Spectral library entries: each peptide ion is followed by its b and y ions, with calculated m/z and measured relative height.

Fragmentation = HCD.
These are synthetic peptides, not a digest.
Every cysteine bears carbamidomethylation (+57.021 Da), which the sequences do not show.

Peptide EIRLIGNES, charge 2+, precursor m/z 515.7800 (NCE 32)
106.050 59 y1
235.092 12 y2
399.235 34 b3
512.319 19 b4
625.403 54 b5
682.425 29 b6
788.426 12 y7
796.468 100 b7
925.510 19 b8

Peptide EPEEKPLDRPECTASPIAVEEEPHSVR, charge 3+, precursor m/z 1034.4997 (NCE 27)
175.119 6 y1
227.103 4 b2
356.145 6 b3
485.188 6 b4
613.283 10 b5
826.883 2 b14++
938.447 16 b8
1082.526 100 y19++
1140.040 8 y20++
1245.108 53 y22++
1309.156 2 y23++

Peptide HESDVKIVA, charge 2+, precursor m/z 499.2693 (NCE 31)
189.123 42 y2
267.109 50 b2
302.207 4 y3
348.669 14 b6++
354.141 5 b3
405.211 78 b7++
430.302 5 y4
454.745 50 b8++
469.168 41 b4
529.371 5 y5
568.236 100 b5
696.331 74 b6
731.430 7 y7
809.415 18 b7
860.472 6 y8

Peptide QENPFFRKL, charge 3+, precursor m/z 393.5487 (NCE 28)
132.102 5 y1
258.108 3 b2
260.197 3 y2
282.187 5 y4++
355.721 11 y5++
372.151 4 b3
404.247 100 y6++
416.298 9 y3
460.225 4 b7++
461.269 17 y7++
469.204 2 b4
524.272 12 b8++
525.790 3 y8++
563.366 73 y4
710.435 34 y5
807.488 19 y6

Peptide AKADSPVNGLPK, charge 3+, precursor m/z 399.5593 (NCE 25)
147.113 5 y1
200.139 4 b2
237.121 2 b5++
244.166 94 y2
264.661 3 y5++
285.648 44 b6++
335.182 1 b7++
357.250 4 y3
362.721 10 y7++
386.203 4 b4
392.203 1 b8++
414.271 22 y4
473.235 72 b5
528.314 100 y5
563.317 1 y11++
570.288 32 b6
627.382 12 y6
669.357 11 b7
724.435 3 y7
840.421 2 b9

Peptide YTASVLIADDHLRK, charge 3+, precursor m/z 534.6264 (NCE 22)
265.118 22 b2
427.728 1 y7++
484.270 3 y8++
540.812 10 y9++
553.357 1 y4
590.346 6 y10++
633.862 18 y11++
669.380 100 y12++
719.904 29 y13++
854.448 1 y7

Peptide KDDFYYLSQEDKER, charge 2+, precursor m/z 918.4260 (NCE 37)
175.119 42 y1
244.129 34 b2
304.162 8 y2
359.156 28 b3
432.257 86 y3
506.225 11 b4
547.283 27 y4
669.288 10 b5
676.326 13 y5
804.385 20 y6
832.351 7 b6
891.417 95 y7
945.435 5 b7
1004.501 78 y8
1167.564 100 y9
1330.627 51 y10
1477.696 21 y11
1592.723 11 y12
1707.750 13 y13

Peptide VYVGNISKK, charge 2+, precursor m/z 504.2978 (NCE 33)
147.113 6 y1
263.139 53 b2
275.208 8 y2
362.240 15 y3
373.232 8 y7++
454.764 12 y8++
475.324 5 y4
589.367 6 y5
646.388 68 y6
745.457 100 y7
908.520 28 y8

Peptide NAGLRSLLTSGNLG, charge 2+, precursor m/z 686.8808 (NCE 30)
186.087 29 b2
189.123 33 y2
243.109 10 b3
303.166 5 y3
356.193 4 b4
356.709 2 b7++
360.188 2 y4
413.251 6 b8++
447.220 5 y5
463.775 13 b9++
507.291 3 b10++
512.294 13 b5
535.801 8 b11++
548.267 9 y6
592.823 26 b12++
599.326 7 b6
649.365 66 b13++
661.352 4 y7
712.410 36 b7
825.494 99 b8
926.542 60 b9
1013.574 29 b10
1017.569 5 y10
1070.595 43 b11
1184.638 100 b12
1187.674 8 y12

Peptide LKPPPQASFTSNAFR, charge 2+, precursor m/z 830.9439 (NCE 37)
175.119 18 y1
242.186 5 b2
594.299 8 y5
613.302 25 y11++
661.828 100 y12++
695.347 10 y6
710.354 17 y13++
842.416 11 y7
929.448 20 y8
1000.485 42 y9
1128.543 17 y10
1225.596 58 y11
1322.649 25 y12
1419.702 10 y13

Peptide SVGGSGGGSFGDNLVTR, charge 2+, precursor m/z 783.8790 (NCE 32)
175.119 24 y1
187.108 40 b2
244.129 11 b3
276.167 50 y2
301.151 9 b4
375.235 35 y3
388.183 4 b5
461.243 4 y8++
488.319 13 y4
502.226 2 b7
504.759 2 y9++
533.270 1 y10++
559.247 1 b8
561.781 2 y11++
590.291 5 y12++
602.362 55 y5
633.807 4 y13++
646.279 3 b9
662.318 3 y14++
690.829 11 y15++
717.389 17 y6
740.363 3 y16++
774.410 100 y7
921.479 65 y8
1008.511 37 y9
1065.532 45 y10
1122.554 45 y11
1179.575 65 y12
1266.607 24 y13
1323.629 11 y14
1380.650 49 y15

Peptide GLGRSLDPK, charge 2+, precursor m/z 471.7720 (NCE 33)
147.113 11 y1
244.166 66 y2
384.235 2 b4
584.352 1 b6
699.378 100 b7

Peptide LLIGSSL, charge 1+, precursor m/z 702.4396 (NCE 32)
132.102 3 y1
219.134 21 y2
227.175 100 b2
306.166 10 y3
340.259 7 b3
363.187 10 y4
397.281 9 b4
476.271 33 y5
484.313 3 b5
571.345 5 b6
589.356 4 y6